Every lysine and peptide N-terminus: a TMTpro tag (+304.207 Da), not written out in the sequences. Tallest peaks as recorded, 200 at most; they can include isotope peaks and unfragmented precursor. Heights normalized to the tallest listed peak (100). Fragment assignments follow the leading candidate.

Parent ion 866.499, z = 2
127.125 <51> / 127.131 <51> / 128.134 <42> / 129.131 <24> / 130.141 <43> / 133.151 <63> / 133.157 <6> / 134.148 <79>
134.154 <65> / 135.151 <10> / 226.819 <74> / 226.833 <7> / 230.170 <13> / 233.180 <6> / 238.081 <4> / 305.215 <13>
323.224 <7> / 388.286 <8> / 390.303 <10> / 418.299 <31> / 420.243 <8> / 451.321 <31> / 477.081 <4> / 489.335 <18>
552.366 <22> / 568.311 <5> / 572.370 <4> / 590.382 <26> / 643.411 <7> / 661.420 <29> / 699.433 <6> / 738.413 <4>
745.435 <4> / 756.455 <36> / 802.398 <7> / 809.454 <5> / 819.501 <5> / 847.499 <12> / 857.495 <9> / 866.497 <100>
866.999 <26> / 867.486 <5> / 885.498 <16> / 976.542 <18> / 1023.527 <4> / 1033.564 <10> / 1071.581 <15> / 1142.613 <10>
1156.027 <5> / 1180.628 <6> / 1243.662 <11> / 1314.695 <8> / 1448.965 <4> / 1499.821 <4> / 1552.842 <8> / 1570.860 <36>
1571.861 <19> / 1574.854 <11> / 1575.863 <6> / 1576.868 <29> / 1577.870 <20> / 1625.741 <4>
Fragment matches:
| m/z | ion |
|---|---|
| 451.321 | y1 |
| 552.366 | y2 |
| 699.433 | y3 |
| 756.455 | y4 |
| 885.498 | y5 |
| 1071.581 | y6 |
| 1142.613 | y7 |
| 1243.662 | y8 |
| 1314.695 | y9 |
| 418.299 | b1 |
| 489.335 | b2 |
| 590.382 | b3 |
| 661.420 | b4 |
| 847.499 | b5 |
| 976.542 | b6 |
| 1033.564 | b7 |
| 1180.628 | b8 |
| 572.370 | b3-H2O |
| 643.411 | b4-H2O |
| 390.303 | a1 |
| 819.501 | a5 |
| 857.495 | precursor-H2O++ |
| 866.497 | precursor++ |
| 305.215 | intact tag |
| 127.125 | reporter |
| 127.131 | reporter |
| 128.134 | reporter |
| 129.131 | reporter |
| 130.141 | reporter |
| 133.151 | reporter |
| 133.157 | reporter |
| 134.148 | reporter |
| 134.154 | reporter |
| 135.151 | reporter |
| 866.999 | precursor++ M+1 |
Peptide candidates:
1. LATAWEGFTK | 99%
Molecular formula: C69[13C]14H128N14[15N]4O21; Matched intensity: 75%; Bond coverage: 9 of 9; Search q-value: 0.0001; Precursor neutral mass: 1730.983 Da; Residues whose order the peaks leave open: none

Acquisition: The enzyme used for digestion was trypsin. Run on Orbitrap Fusion Lumos.